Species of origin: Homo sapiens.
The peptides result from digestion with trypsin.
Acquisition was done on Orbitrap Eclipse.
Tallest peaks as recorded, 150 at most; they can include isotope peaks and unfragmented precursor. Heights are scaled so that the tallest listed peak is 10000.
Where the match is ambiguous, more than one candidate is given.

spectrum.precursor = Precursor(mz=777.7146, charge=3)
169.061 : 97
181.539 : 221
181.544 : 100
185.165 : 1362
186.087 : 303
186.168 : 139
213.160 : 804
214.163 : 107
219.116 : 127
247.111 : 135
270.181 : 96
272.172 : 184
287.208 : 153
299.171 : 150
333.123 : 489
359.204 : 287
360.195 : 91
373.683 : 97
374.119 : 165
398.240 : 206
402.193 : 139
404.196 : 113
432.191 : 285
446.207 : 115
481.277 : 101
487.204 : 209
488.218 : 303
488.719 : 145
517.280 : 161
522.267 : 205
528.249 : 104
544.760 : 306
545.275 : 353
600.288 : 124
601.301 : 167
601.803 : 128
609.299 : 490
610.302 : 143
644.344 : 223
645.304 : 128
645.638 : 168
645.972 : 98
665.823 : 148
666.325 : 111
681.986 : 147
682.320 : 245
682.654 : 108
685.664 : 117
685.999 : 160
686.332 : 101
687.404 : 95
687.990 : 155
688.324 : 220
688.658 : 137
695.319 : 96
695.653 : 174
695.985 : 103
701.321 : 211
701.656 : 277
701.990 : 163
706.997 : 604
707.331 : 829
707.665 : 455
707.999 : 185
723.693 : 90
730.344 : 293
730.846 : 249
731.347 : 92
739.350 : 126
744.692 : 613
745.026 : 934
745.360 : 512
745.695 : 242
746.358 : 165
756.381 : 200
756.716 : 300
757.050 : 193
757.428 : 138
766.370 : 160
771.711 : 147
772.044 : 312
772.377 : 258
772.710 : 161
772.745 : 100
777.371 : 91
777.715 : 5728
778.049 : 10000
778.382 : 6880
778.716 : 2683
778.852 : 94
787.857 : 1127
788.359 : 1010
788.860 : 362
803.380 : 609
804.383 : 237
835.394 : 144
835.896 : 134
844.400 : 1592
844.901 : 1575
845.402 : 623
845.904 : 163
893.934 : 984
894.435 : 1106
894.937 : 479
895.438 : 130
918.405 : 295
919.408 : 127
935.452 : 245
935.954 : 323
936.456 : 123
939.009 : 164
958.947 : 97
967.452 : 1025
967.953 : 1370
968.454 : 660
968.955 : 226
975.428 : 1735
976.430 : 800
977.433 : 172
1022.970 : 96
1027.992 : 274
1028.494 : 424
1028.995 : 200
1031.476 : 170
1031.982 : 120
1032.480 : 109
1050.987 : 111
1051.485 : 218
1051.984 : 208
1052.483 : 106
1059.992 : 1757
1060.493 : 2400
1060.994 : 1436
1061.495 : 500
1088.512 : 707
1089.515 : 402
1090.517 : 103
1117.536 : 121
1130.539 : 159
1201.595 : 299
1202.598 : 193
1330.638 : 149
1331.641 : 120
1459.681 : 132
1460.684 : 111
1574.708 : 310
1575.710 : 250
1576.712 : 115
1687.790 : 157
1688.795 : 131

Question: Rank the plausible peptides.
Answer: VLGQM[Oxidation]VIDEELLGDGHSYSPR - 99%

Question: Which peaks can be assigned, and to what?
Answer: 185.165 [a2] | 186.087 [internal-GQ] | 186.168 [a2 M+1] | 213.160 [b2] | 214.163 [b2 M+1] | 219.116 [internal-M[Oxidation]V-CO] | 247.111 [internal-M[Oxidation]V] | 270.181 [b3] | 272.172 [y2] | 299.171 [internal-LGQ] | 333.123 [internal-GQM[Oxidation]] | 359.204 [y3] | 360.195 [internal-M[Oxidation]VI] | 373.683 [y6++] | 374.119 [internal-DEE] | 398.240 [b4] | 402.193 [y7++] | 432.191 [internal-GQM[Oxidation]V] | 446.207 [internal-LGQM[Oxidation]] | 481.277 [b5-CH4SO] | 487.204 [internal-IDEE] | 488.218 [y9++] | 488.719 [y9++ M+1] | 517.280 [a5] | 522.267 [y4] | 528.249 [b5-NH3] | 544.760 [y10++] | 545.275 [b5] | 601.301 [y11++] | 601.803 [y11++ M+1] | 609.299 [y5] | 610.302 [y5 M+1] | 644.344 [b6] | 665.823 [y12++] | 666.325 [y12++ M+1] | 687.990 [y18+++] | 688.324 [y18+++ M+1] | 688.658 [y18+++ M+2] | 706.997 [y19+++] | 707.331 [y19+++ M+1] | 707.665 [y19+++ M+2] | 707.999 [y19+++ M+3] | 730.344 [y13++] | 730.846 [y13++ M+1] | 731.347 [y13++ M+2] | 744.692 [y20+++] | 745.026 [y20+++ M+1] | 745.360 [y20+++ M+2] | 745.695 [y20+++ M+3] | 756.381 [p-CH4SO+++] | 756.716 [p-CH4SO+++ M+1] | 757.050 [p-CH4SO+++ M+2] | 757.428 [b7] | 771.711 [p-H2O+++] | 772.044 [p-NH3+++] | 772.377 [p-NH3+++ M+1] | 772.710 [p-NH3+++ M+2] | 777.715 [p+++] | 778.049 [p+++ M+1] | 778.382 [p+++ M+2] | 778.716 [p+++ M+3] | 787.857 [y14++] | 788.359 [y14++ M+1] | 788.860 [y14++ M+2] | 803.380 [y7] | 804.383 [y7 M+1] | 835.394 [y15-H2O++] | 835.896 [y15-H2O++ M+1] | 844.400 [y15++] | 844.901 [y15++ M+1] | 845.402 [y15++ M+2] | 845.904 [y15++ M+3] | 893.934 [y16++] | 894.435 [y16++ M+1] | 894.937 [y16++ M+2] | 895.438 [y16++ M+3] | 918.405 [y8] | 919.408 [y8 M+1] | 935.452 [y17-CH4SO++] | 935.954 [y17-CH4SO++ M+1] | 936.456 [y17-CH4SO++ M+2] | 958.947 [y17-NH3++] | 967.452 [y17++] | 967.953 [y17++ M+1] | 968.454 [y17++ M+2] | 968.955 [y17++ M+3] | 975.428 [y9] | 976.430 [y9 M+1] | 977.433 [y9 M+2] | 1022.970 [y18-NH3++] | 1027.992 [y19-CH4SO++] | 1028.494 [y19-CH4SO++ M+1] | 1028.995 [y19-CH4SO++ M+2] | 1031.476 [y18++] | 1031.982 [y18++ M+1] | 1032.480 [y18++ M+2] | 1050.987 [y19-H2O++] | 1051.485 [y19-NH3++] | 1051.984 [y19-NH3++ M+1] | 1052.483 [y19-NH3++ M+2] | 1059.992 [y19++] | 1060.493 [y19++ M+1] | 1060.994 [y19++ M+2] | 1061.495 [y19++ M+3] | 1088.512 [y10] | 1089.515 [y10 M+1] | 1090.517 [y10 M+2] | 1130.539 [b10] | 1201.595 [y11] | 1202.598 [y11 M+1] | 1330.638 [y12] | 1331.641 [y12 M+1] | 1459.681 [y13] | 1460.684 [y13 M+1] | 1574.708 [y14] | 1575.710 [y14 M+1] | 1576.712 [y14 M+2] | 1687.790 [y15] | 1688.795 [y15 M+1]